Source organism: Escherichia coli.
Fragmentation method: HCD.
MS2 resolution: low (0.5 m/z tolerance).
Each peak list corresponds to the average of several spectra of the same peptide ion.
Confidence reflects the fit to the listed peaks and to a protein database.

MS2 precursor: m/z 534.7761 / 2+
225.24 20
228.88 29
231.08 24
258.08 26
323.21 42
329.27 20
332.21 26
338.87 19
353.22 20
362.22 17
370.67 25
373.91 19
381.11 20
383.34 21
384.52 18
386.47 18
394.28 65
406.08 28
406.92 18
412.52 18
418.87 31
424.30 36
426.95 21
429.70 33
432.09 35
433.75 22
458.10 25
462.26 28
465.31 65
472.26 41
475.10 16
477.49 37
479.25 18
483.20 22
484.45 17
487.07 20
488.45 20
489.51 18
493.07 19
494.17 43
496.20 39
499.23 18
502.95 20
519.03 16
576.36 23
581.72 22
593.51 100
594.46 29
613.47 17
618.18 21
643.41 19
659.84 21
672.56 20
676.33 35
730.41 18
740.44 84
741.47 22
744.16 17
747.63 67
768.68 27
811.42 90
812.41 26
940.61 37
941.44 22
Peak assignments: 323.21 (y3 +GL[Label:13C(6)]K); 394.28 (y4 +A); 465.31 (y5 +A); 593.51 (y6 +Q); 740.44 (y7 +M[Oxidation]); 370.67 (y7^2); 811.42 (y8 +A); 940.61 (y9 +E); 258.08 (b3 +GAE); 329.27 (b4 +A); 576.36 (y6-NH3); 458.10 (b5-H2O); 594.46 (y6 M+1); 741.47 (y7 M+1); 812.41 (y8 M+1); 941.44 (y9 M+1)
ID: GAEAM[Oxidation]QAAGL[Label:13C(6)]K
How sure: 0.99
Modifications: oxidation on M5 and a heavy SILAC label on L10; Molecular formula: C37[13C]6H75N13O16S; Share of listed intensity explained: 37%; Cleavages seen: 7 of 10; Protein match: Periplasmic chaperone PpiD (ppiD, P0ADY1); Species: Escherichia coli; Stretches of unproven order: G1-A2, G9-K11